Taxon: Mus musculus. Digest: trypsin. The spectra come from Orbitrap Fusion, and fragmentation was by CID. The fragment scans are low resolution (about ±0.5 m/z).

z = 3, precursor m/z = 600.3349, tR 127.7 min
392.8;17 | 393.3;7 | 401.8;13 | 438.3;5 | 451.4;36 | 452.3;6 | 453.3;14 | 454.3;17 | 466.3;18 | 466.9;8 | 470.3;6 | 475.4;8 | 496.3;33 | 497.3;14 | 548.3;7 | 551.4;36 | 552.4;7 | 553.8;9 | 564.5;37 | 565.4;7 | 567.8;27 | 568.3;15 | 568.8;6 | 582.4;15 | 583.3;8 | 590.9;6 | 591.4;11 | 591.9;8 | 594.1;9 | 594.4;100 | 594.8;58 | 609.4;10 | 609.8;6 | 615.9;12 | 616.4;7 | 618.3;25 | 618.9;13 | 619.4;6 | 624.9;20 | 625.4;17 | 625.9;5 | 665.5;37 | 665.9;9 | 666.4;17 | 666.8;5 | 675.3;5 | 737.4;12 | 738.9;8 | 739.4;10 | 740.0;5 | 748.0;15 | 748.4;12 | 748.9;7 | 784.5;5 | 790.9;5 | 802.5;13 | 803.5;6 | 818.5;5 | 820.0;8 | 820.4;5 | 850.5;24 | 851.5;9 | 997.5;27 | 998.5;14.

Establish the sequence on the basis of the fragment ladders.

Converting the precursor at m/z 600.3349 (3+) to neutral mass gives 1797.983 Da.

From a start of water plus a proton (19.018), the y ions read from the C-terminal end:
y1 451.4: +432.4 = K(+304.21)
y2 564.5: +113.1 = L/I
y3 665.5: +101.0 = T
y4 802.5: +137.0 = H
Mass difference, last y ion to MH+: 996.5 = a gap (residues unknown)

Reading from the N-terminal end, the b series starts at a proton (1.007):
b2 551.4: +550.4 = a gap that could be D + M, or F + V, or M(+15.99) + V, after taking off the terminal +304.21
b3 737.4: +186.0 = W
b4 850.5: +113.1 = L/I
b5 997.5: +147.0 = F

These singly charged ions give only part of the sequence: <550.4>WLFHTLK(itraq8). L is written for L/I.

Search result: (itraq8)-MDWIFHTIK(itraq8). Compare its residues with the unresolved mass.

550.4 = (itraq8)-MD (calculated 550.273)
The whole peptide comes to 1798.006 Da, against 1797.983 measured.

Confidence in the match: 0.99
Assigned peaks: y1+ 451.4, y2+ 564.5, y3+ 665.5, y4+ 802.5, y4++ 401.8, y5++ 475.4, y7++ 624.9, b2+ 551.4, b3+ 737.4, b4+ 850.5, b5+ 997.5, b6++ 567.8, b7++ 618.3, b7-H2O++ 609.4, b8-H2O++ 665.9, precursor-H2O+++ 594.4, y1+ 13C 452.3, b2+ 13C 552.4, y2+ 13C 565.4, y4+ 13C 803.5, b4+ 13C 851.5, b5+ 13C 998.5